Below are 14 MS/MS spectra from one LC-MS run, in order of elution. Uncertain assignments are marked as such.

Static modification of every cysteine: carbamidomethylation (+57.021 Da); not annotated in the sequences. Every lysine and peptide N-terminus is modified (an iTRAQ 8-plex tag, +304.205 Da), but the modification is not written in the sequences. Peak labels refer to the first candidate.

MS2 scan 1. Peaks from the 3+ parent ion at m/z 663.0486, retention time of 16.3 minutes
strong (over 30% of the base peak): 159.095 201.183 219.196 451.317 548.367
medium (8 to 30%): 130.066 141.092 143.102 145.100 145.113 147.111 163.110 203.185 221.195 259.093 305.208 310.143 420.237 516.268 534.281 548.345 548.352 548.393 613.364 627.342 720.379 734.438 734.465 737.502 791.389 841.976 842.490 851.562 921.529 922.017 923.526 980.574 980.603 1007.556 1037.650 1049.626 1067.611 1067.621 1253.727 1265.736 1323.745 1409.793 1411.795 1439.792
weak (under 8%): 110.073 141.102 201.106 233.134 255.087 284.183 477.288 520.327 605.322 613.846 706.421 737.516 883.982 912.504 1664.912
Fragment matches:
- 451.317: y1
- 548.367: y2
- 734.438: y3
- 1007.556: y5
- 737.516: b1
- 851.562: b2
- 980.603: b3
- 1067.621: b4
- 1253.727: b5
- 1439.792: b6
- 1049.626: b4-H2O
- 1411.795: a6
ID: KNESWWPK
How sure: 99%
Competing matches: -
Chemical formula: C72[13C]21H143N22[15N]3O22
Matched intensity: 28%
Precursor neutral mass: 1986.124 Da

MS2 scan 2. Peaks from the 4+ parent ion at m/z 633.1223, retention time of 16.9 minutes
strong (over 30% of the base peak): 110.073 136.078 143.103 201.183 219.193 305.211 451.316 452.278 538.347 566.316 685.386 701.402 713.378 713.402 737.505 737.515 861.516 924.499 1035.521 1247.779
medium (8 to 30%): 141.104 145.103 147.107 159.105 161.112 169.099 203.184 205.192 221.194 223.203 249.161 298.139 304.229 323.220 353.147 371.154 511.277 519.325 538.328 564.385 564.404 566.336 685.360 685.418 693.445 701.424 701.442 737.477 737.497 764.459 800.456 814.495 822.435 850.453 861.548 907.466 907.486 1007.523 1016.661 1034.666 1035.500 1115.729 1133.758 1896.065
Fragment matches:
- 451.316: y1
- 538.347: y2
- 701.424: y3
- 814.495: y4
- 737.515: b1
- 1034.666: b4
- 1133.758: b5
- 1247.779: b6
- 701.442: b8^2
- 1016.661: b4-H2O
- 1115.729: b5-H2O
- 800.456: b10-NH3^2
- 136.078: imm Y
- 305.211: whole tag
ID: KPLSVNPGNTVLYSK
How sure: 99%
Competing matches: -
Chemical formula: C94[13C]21H193N28[15N]3O31
Matched intensity: 24%
Precursor neutral mass: 2528.460 Da

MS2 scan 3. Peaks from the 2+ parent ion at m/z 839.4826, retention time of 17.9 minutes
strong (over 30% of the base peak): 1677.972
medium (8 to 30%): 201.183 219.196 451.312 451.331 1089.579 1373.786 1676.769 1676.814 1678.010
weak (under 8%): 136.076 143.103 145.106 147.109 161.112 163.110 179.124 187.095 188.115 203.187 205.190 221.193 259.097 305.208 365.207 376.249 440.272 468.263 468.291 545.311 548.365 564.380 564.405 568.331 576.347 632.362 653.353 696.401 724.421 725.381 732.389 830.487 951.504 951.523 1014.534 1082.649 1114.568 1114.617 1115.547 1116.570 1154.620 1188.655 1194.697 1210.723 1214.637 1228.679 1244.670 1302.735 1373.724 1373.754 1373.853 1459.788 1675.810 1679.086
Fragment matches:
- 451.312: y1
- 564.405: y2
- 1082.649: y7
- 1210.723: y8
- 653.353: b3
- 951.523: b6
- 1114.568: b7
- 568.331: a2
- 830.487: precursor-H2O^2
- 1677.972: precursor
- 136.076: imm Y
ID: YQGANLYIK
How sure: 50%
Competing matches: YQGANLYLK 40%
Precursor neutral mass: 1676.951 Da

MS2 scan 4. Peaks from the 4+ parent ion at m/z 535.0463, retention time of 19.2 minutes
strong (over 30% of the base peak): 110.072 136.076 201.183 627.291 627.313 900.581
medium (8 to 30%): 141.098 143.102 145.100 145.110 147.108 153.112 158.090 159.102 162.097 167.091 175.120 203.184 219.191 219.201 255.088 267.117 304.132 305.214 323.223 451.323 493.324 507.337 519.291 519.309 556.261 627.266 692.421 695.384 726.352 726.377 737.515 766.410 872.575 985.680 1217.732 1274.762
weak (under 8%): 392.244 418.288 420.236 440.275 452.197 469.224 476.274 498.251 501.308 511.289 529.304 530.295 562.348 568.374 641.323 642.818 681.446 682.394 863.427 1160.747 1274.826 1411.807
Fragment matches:
- 175.120: y1
- 469.224: y3
- 556.261: y4
- 627.291: y5
- 726.352: y6
- 863.427: y7
- 737.515: b1
- 900.581: b2
- 507.337: b3^2
- 1160.747: b4
- 1217.732: b5
- 1274.762: b6
- 1411.807: b7
- 158.090: y1-NH3
- 452.197: y3-NH3
- 872.575: a2
- 985.680: a3
- 110.072: imm H
- 136.076: imm Y
- 305.214: whole tag
ID: KYIFGGHVASYMR
How sure: 99%
Competing matches: -
Chemical formula: C85[13C]14H153N25[15N]2O23S
Matched intensity: 47%
Precursor neutral mass: 2136.156 Da

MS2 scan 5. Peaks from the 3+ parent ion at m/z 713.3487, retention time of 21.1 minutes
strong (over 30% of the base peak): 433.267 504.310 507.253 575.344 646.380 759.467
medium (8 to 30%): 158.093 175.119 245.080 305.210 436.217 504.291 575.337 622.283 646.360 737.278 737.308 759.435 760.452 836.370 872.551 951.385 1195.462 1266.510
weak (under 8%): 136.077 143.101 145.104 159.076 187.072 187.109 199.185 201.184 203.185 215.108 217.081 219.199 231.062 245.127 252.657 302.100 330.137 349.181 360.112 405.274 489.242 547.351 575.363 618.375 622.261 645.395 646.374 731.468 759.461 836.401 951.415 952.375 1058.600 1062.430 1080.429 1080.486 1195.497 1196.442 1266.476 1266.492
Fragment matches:
- 175.119: y1
- 349.181: y3
- 436.217: y4
- 507.253: y5
- 622.283: y6
- 737.308: y7
- 836.370: y8
- 951.415: y9
- 1080.429: y10
- 1195.462: y11
- 1266.510: y12
- 433.267: b1
- 504.310: b2
- 575.344: b3
- 646.380: b4
- 759.467: b5
- 872.551: b6
- 1058.600: b8
- 158.093: y1-NH3
- 245.127: y2-NH3
- 489.242: y5-H2O
- 1062.430: y10-H2O
- 405.274: a1
- 547.351: a3
- 731.468: a5
- 159.076: int(AS)
- 187.072: int(AD)
- 231.062: int(DD)
- 302.100: int(DDA)
- 305.210: whole tag
ID: QAAALLADEDVDDASSSR
How sure: 99%
Competing matches: -
Chemical formula: C80[13C]7H144N25[15N]O36
Matched intensity: 69%
Precursor neutral mass: 2137.024 Da

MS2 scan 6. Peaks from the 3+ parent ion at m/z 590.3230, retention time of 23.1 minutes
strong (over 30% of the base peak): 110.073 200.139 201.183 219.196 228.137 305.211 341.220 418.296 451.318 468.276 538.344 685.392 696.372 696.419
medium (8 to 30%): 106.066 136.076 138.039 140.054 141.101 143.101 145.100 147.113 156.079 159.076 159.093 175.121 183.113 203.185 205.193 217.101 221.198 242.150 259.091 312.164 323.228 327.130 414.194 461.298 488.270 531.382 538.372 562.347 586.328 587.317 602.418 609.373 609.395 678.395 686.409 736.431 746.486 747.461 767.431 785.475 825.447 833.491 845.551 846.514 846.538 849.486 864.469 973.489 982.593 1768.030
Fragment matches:
- 451.318: y1
- 609.395: y3
- 468.276: b1
- 136.076: imm Y
- 305.211: whole tag
ID: YLM(ox)FGDISAK
How sure: 85%
Competing matches: -
Chemical formula: C67[13C]14H129N17[15N]2O22S
Matched intensity: 13%
Precursor neutral mass: 1767.947 Da

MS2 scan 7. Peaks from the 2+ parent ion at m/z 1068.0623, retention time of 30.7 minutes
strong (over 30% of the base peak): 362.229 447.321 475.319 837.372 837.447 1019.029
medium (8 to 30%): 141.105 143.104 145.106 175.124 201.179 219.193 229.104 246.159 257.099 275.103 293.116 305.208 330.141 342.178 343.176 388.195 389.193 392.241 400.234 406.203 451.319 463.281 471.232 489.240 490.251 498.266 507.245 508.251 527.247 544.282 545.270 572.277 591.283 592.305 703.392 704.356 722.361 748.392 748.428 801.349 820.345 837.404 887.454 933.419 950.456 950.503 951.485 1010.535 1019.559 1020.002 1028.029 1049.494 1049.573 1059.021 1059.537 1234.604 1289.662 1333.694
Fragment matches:
- 246.159: y2
- 837.447: y7
- 1234.604: y11
- 1333.694: y12
- 887.454: y16^2
- 362.229: b1
- 475.319: b2
- 447.321: a2
ID: GIPMVVANPDYVTVEAR
How sure: 90%
Competing matches: -
Chemical formula: C88[13C]7H155N24[15N]O28S
Matched intensity: 28%
Precursor neutral mass: 2134.110 Da

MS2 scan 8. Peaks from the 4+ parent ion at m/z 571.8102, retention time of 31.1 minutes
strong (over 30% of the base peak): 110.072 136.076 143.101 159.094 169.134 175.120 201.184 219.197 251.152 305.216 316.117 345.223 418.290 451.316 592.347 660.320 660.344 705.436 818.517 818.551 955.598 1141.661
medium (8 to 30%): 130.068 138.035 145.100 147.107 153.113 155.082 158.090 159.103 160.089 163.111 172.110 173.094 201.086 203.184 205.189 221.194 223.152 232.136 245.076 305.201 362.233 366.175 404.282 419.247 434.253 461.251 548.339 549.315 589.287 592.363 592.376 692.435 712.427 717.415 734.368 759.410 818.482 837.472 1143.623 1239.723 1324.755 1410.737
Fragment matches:
- 175.120: y1
- 232.136: y2
- 345.223: y3
- 589.287: y5
- 660.320: y6
- 759.410: y7
- 592.363: b3
- 705.436: b4
- 818.517: b5
- 955.598: b6
- 592.347: b8^2
- 158.090: y1-NH3
- 366.175: int(HID)
- 110.072: imm H
ID: SSLLLHIDGTSPVAEDIGR
How sure: 99%
Competing matches: -
Chemical formula: C92[13C]7H166N27[15N]O33
Matched intensity: 32%
Precursor neutral mass: 2283.212 Da

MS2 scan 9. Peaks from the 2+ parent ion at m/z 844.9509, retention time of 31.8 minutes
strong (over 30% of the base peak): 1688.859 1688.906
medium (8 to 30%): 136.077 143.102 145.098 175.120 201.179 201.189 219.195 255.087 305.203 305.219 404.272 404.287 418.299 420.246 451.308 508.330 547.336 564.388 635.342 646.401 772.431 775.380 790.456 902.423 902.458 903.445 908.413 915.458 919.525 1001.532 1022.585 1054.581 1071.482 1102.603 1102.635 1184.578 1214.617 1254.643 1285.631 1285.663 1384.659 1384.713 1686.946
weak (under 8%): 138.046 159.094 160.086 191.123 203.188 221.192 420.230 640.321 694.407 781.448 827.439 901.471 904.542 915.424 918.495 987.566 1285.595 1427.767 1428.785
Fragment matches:
- 175.120: y1
- 635.342: y5
- 1071.482: y9
- 1184.578: y10
- 1285.631: y11
- 404.287: b1
- 1054.581: b7
- 1254.643: b9
- 1688.906: precursor
- 136.077: imm Y
ID: VTLYGTDAEIFR
How sure: 90%
Competing matches: -
Chemical formula: C70[13C]7H121N18[15N]O23
Matched intensity: 27%
Precursor neutral mass: 1687.887 Da

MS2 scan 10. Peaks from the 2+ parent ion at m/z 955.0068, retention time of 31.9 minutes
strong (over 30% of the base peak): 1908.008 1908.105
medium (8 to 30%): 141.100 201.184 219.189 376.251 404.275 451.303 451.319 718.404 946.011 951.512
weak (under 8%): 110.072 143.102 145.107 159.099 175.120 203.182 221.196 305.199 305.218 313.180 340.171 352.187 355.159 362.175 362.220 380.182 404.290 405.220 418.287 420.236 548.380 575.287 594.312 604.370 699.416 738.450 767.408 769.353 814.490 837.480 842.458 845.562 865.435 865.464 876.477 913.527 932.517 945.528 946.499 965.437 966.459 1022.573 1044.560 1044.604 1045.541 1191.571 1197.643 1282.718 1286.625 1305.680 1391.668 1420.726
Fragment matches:
- 451.319: y1
- 1044.560: y6
- 1305.680: y8
- 1420.726: y9
- 767.408: y10^2
- 376.251: b1
- 604.370: b3
- 718.404: b4
- 865.464: b5
- 837.480: a5
- 946.011: precursor-H2O^2
- 946.499: precursor-NH3^2
ID: ALDNFPFGYEK
How sure: 99%
Competing matches: -
Chemical formula: C76[13C]14H133N19[15N]2O24
Matched intensity: 17%
Precursor neutral mass: 1907.999 Da

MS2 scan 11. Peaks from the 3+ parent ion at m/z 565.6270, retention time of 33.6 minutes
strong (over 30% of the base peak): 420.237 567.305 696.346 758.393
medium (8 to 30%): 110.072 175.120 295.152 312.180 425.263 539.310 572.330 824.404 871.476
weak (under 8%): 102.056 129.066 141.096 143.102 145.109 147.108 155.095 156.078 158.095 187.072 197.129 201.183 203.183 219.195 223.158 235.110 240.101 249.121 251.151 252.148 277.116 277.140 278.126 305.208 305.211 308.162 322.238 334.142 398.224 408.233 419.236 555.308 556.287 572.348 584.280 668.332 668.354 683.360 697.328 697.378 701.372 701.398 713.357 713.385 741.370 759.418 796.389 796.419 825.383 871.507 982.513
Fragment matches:
- 175.120: y1
- 312.180: y2
- 425.263: y3
- 572.330: y4
- 701.372: y5
- 758.393: y6
- 871.476: y7
- 420.237: b1
- 567.305: b2
- 696.346: b3
- 824.404: b4
- 158.095: y1-NH3
- 295.152: y2-NH3
- 408.233: y3-NH3
- 555.308: y4-NH3
- 683.360: y5-H2O
- 741.370: y6-NH3
- 982.513: y8-NH3
- 556.287: y9-NH3^2
- 539.310: a2
- 668.354: a3
- 187.072: int(GE)
- 249.121: int(FE-CO)
- 251.151: int(LH)
- 277.116: int(FE)
- 102.056: imm E
- 110.072: imm H
- 305.211: whole tag
ID: DFEQIGEFLHR
How sure: 99%
Competing matches: -
Chemical formula: C70[13C]7H115N20[15N]O22
Matched intensity: 77%
Precursor neutral mass: 1693.859 Da

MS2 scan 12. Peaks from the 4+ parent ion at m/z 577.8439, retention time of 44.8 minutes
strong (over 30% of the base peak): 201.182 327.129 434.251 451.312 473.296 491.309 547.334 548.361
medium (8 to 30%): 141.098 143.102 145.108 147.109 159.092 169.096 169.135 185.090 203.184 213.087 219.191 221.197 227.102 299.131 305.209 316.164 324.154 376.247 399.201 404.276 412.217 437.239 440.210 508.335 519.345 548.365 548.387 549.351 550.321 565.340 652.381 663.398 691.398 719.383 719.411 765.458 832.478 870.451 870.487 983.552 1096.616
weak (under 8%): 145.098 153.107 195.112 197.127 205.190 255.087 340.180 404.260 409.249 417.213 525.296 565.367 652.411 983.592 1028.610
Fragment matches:
- 451.312: y1
- 508.335: y2
- 565.367: y3
- 652.381: y4
- 765.458: y5
- 404.276: b1
- 491.309: b2
- 719.411: b4
- 832.478: b5
- 1028.610: b7
- 473.296: b2-H2O
- 305.209: whole tag
ID: VSPMLPVPAFTVISGGK
How sure: 90%
Competing matches: -
Chemical formula: C93[13C]14H178N24[15N]2O27S
Matched intensity: 22%
Precursor neutral mass: 2307.346 Da

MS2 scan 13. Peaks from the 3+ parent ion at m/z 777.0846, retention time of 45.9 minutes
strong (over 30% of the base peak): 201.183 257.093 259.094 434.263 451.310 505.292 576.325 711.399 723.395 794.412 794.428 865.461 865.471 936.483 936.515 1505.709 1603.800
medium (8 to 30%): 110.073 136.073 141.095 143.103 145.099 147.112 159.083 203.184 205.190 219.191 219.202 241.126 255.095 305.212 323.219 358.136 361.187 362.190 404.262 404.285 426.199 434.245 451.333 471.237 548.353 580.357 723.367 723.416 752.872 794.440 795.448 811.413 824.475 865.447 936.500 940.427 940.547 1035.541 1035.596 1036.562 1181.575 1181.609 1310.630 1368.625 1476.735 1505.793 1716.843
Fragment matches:
- 451.310: y1
- 580.357: y2
- 711.399: y3
- 824.475: y4
- 1181.609: y8
- 434.263: b1
- 505.292: b2
- 576.325: b3
- 723.395: b4
- 794.440: b5
- 865.471: b6
- 936.515: b7
- 1035.596: b8
- 1505.793: b13
- 358.136: int(GDNA)
- 361.187: int(AAFA)
- 305.212: whole tag
ID: EAAFAAAVLGDNALMEK
How sure: 99%
Competing matches: -
Chemical formula: C89[13C]14H169N25[15N]2O31S
Matched intensity: 35%
Precursor neutral mass: 2328.232 Da

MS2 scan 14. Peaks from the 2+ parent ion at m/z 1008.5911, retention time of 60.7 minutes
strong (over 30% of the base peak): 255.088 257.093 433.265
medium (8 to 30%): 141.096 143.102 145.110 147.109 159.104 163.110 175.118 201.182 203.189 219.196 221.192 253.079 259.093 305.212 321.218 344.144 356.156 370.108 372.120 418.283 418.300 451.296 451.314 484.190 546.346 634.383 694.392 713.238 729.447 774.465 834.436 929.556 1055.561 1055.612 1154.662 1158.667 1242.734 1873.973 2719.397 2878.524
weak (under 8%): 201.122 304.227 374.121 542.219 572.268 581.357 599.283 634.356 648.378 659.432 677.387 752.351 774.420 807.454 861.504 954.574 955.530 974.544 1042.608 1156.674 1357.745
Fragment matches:
- 175.118: y1
- 729.447: y7
- 929.556: y9
- 1042.608: y10
- 1242.734: y12
- 1357.745: y13
- 433.265: b1
- 546.346: b2
- 659.432: b3
- 774.465: b4
- 861.504: b5
- 305.212: whole tag
ID: QLLDSLLAESGALLLR
How sure: 90%
Competing matches: -
Chemical formula: C83[13C]7H158N23[15N]O27
Matched intensity: 18%
Precursor neutral mass: 2015.168 Da

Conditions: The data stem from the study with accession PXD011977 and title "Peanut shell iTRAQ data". The sample was sourced from Arachis hypogaea. Sample conditions: run type: fraction series; material: shell; extract: high-pH reversed-phase peptide fraction; itraq channels: mixed treatment conditions. Proteins were subjected to digestion with trypsin. Instrument for these spectra: TripleTOF 5600.